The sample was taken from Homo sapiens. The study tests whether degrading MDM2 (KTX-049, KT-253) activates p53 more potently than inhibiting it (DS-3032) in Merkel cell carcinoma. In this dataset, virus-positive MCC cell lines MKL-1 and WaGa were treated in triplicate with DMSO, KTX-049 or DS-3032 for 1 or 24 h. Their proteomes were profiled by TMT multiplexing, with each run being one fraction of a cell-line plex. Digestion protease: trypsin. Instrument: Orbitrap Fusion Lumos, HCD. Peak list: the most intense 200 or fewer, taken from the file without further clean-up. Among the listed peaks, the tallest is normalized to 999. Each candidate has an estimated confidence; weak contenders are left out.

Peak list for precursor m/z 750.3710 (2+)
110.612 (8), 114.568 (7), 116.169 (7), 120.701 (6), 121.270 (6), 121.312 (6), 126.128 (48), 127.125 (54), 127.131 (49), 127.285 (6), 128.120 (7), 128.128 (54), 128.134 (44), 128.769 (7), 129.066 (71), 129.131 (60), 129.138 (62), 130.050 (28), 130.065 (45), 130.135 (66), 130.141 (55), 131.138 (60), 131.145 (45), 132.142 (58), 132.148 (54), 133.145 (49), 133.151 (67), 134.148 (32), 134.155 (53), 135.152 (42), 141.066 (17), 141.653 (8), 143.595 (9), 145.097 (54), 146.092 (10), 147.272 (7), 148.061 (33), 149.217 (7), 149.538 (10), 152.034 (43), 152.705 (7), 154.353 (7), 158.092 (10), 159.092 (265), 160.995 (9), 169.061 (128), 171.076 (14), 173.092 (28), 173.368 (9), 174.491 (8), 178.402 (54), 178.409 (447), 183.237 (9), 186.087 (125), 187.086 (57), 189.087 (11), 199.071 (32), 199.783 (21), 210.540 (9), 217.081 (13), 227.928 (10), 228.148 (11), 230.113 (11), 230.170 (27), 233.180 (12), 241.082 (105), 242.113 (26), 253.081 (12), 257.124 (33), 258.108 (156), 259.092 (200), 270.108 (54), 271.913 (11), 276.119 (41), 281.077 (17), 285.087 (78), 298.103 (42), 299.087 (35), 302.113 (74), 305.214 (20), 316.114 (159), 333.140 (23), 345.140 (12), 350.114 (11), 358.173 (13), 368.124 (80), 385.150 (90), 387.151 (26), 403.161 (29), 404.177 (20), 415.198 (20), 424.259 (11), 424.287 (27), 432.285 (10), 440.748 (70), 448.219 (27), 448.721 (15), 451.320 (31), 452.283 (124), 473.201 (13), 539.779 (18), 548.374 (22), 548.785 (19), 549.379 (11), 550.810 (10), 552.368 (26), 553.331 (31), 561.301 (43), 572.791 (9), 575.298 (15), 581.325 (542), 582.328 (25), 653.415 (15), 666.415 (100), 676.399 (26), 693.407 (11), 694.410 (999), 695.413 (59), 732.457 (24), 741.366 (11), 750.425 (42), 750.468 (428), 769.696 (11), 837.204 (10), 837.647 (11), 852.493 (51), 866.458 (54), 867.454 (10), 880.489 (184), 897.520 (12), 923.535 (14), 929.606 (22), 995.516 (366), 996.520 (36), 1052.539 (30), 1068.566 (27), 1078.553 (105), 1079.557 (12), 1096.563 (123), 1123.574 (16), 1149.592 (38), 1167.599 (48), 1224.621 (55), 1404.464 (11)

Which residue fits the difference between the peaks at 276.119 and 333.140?
The two peaks differ by 57.021; this matches glycine (G), residue mass 57.021.

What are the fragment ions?
- 148.061: y1 +E
- 276.119: y2 +Q
- 333.140: y3 +G
- 404.177: y4 +A
- 452.283: b1 +[TMTpro]-F
- 581.325: b2 +E
- 694.410: b3 +I
- 880.489: b4 +W
- 995.516: b5 +D
- 1096.563: b6 +T
- 1167.599: b7 +A
- 1224.621: b8 +G
- 130.050: y1-H2O
- 258.108: y2-H2O
- 259.092: y2-NH3
- 316.114: y3-NH3
- 387.151: y4-NH3
- 676.399: b3-H2O
- 1078.553: b6-H2O
- 1149.592: b7-H2O
- 424.287: a1
- 553.331: a2
- 666.415: a3
- 852.493: a4
- 1068.566: a6
- 741.366: precursor-H2O++
- 129.066: internal AG
- 145.097: internal TA-CO
- 158.092: internal GQ-CO
- 173.092: internal TA
- 186.087: internal GQ
- 189.087: internal DT-CO
- 199.071: internal DT-H2O
- 217.081: internal DT
- 230.113: internal TAG
- 257.124: internal AGQ
- 302.113: internal WD
- 345.140: internal DTAG
- 358.173: internal TAGQ
- 385.150: internal WDT-H2O
- 403.161: internal WDT
- 415.198: internal IWD
- 159.092: W immonium
- 305.214: whole tag
- 126.128: tag reporter
- 127.125: tag reporter
- 127.131: tag reporter
- 128.128: tag reporter
- 128.134: tag reporter
- 129.131: tag reporter
- 129.138: tag reporter
- 130.135: tag reporter
- 130.141: tag reporter
- 131.138: tag reporter
- 131.145: tag reporter
- 132.142: tag reporter
- 132.148: tag reporter
- 133.145: tag reporter
- 133.151: tag reporter
- 134.148: tag reporter
- 134.155: tag reporter
- 135.152: tag reporter
- 582.328: b2 iso1
- 695.413: b3 iso1
- 996.520: b5 iso1
- 1079.557: b6-H2O iso1

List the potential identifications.
[TMTpro]-FEIWDTAGQE (secure, 99%)

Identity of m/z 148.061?
m/z 148.061, ion y1, the last residue (E), charge 1+.

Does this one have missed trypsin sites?
There are none.

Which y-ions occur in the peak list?
y1, y2, y3 and y4.